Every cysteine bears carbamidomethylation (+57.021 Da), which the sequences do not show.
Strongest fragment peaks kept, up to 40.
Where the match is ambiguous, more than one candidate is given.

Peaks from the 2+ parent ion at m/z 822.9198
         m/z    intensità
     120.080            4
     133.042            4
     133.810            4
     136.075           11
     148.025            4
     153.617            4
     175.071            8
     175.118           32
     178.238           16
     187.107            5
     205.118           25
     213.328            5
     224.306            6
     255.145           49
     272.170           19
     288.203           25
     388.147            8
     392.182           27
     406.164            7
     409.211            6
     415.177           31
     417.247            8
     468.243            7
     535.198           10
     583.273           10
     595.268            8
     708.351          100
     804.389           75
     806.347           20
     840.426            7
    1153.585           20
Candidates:
1. (-17.03)-QKIDDPLSSSVVTSSV 90%
Chemical formula: C70H117N17O28; Precursor mass error: -0.2 ppm; Bond coverage: 4 of 15; From protein: protein-serine/threonine phosphatase (LOC113505975, A0A7E5WWV2); Stretches of unproven order: Q1-D4, P6-V11, V12-S14, S15-V16
What each peak is:
m/z 205.118: y2
m/z 468.243: b4
m/z 583.273: b5
m/z 1153.585: b11
m/z 187.107: y2-H2O

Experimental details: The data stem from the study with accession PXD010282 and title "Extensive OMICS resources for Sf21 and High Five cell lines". The study covers Spodoptera frugiperda and Trichoplusia ni. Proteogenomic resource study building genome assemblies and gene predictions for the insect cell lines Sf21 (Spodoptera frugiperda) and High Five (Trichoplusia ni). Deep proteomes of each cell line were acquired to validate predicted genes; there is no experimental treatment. Experimental condition: strain: High Five; material: cells; extract: tryptic peptides, high pH reversed-phase prefractionated; method: MaxQuant Andromeda peak list, HCD FTMS. Digestion of the proteins employed trypsin. Note that fragments of known charge are reported as if singly charged.